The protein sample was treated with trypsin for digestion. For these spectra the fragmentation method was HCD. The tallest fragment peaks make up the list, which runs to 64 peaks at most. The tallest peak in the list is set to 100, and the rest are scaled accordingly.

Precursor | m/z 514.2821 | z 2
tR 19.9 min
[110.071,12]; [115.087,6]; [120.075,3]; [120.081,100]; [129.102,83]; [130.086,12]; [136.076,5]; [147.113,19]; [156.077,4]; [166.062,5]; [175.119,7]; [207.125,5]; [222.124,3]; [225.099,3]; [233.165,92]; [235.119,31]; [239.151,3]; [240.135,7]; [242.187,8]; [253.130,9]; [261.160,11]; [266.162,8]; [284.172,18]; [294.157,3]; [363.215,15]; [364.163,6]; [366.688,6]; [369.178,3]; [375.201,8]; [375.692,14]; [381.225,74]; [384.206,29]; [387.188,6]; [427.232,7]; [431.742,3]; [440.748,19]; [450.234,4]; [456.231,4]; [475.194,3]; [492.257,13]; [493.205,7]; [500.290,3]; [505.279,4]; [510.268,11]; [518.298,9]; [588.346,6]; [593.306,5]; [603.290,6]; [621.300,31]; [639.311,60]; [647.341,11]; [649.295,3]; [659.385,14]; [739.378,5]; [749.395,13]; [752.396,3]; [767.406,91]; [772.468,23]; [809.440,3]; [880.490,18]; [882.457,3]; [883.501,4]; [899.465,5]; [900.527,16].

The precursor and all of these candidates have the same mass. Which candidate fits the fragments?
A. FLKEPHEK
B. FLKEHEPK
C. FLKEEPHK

Selected: C, FLKEEPHK. Counting the matched b and y ions gives 10 for A, 9 for B and 12 for C.

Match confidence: 99%
Peak identities:
147.113,y1
284.172,y2
381.225,y3
510.268,y4
639.311,y5
767.406,y6
384.206,y6^2+
880.490,y7
440.748,y7^2+
261.160,b2
518.298,b4
647.341,b5
129.102,y1-H2O
130.086,y1-NH3
266.162,y2-H2O
363.215,y3-H2O
492.257,y4-H2O
621.300,y5-H2O
749.395,y6-H2O
375.201,y6-H2O^2+
375.692,y6-NH3^2+
431.742,y7-H2O^2+
500.290,b4-H2O
233.165,a2
505.279,prec-H2O^2+
207.125,int. PH-CO
235.119,int. PH
242.187,int. LK
364.163,int. EPH
369.178,int. KEE-H2O
387.188,int. KEE
493.205,int. EEPH
110.071,imm H
120.081,imm F